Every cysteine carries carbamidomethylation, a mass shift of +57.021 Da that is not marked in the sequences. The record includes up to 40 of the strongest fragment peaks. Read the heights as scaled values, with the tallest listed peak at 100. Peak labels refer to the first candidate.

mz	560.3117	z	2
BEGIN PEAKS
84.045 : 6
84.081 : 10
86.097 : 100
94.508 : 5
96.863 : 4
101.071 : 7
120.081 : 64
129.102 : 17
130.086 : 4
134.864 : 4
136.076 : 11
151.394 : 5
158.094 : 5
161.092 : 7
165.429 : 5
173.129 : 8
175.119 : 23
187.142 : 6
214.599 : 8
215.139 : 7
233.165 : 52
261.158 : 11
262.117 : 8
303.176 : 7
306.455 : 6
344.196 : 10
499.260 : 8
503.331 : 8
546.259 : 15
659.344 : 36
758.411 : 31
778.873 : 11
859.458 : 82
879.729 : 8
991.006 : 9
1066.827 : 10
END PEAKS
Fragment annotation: 84.045 = imm. E-H2O; 86.097 = imm. L/I; 101.071 = imm. Q; 120.081 = imm. F; 158.094 = y1-NH3; 175.119 = y1; 187.142 = internal LT-CO; 215.139 = internal LT; 233.165 = a2; 261.158 = b2; 303.176 = y2; 344.196 = b3-H2O; 546.259 = y4; 659.344 = y5; 758.411 = y6; 859.458 = y7
Proposed peptide: FLTVINEQR (99%)
Molecular formula: C50H82N14O15
Intensity explained: 75%
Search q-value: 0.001
Precursor neutral mass: 1118.609 Da

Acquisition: Biological source: Paramecium tetraurelia. The sample was digested using trypsin. Data acquired on timsTOF Pro 2.